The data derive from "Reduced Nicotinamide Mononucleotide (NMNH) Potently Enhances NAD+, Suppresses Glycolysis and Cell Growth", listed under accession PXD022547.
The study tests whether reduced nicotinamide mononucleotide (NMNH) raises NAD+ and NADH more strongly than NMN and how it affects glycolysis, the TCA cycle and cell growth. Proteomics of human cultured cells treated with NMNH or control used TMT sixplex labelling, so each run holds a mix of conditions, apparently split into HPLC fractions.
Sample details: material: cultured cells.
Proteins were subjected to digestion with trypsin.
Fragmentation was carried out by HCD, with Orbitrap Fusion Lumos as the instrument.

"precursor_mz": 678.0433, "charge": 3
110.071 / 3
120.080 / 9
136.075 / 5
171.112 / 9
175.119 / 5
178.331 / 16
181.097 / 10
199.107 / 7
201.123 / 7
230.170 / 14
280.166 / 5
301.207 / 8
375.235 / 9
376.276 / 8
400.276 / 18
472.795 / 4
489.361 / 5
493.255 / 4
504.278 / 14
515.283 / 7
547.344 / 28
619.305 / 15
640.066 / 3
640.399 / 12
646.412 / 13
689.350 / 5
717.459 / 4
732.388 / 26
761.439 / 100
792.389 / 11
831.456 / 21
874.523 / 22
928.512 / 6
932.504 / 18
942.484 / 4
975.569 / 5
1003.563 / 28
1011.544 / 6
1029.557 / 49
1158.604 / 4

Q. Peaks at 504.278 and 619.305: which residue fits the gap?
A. The gap is 115.027, which matches aspartate (D), residue mass 115.027.

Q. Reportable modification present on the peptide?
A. Yes, a TMT 6/10/11-plex tag on the N-terminus.

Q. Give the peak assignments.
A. 761.439 [b5]; 1029.557 [y9]; 1003.563 [b7]; 547.344 [b3]; 732.388 [y6]; 874.523 [b6]; 831.456 [y7]; 400.276 [b2]; 932.504 [y8]; 619.305 [y5]; 504.278 [y4]; 230.170 [intact tag]; 646.412 [b4]; 181.097 [int. PT-H2O]; 120.080 [F immonium]; 375.235 [y3]; 171.112 [int. PT-CO]; 301.207 [b1]; 201.123 [int. TV]; 515.283 [y9^2]; 199.107 [int. PT]; 1011.544 [y9-H2O]; 975.569 [a7]; 1158.604 [y10]

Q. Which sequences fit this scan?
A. [+229.1629]-AVFVDLEPTVIDEVRT (almost certain)

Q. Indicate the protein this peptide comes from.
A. Tubulin alpha-1A chain (TUBA1A, Q71U36), residues 65 to 80 (not unique: other genes encoding it, 2).

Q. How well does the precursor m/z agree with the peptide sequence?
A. From the calculated m/z, 678.0436, an error of -0.5 ppm follows.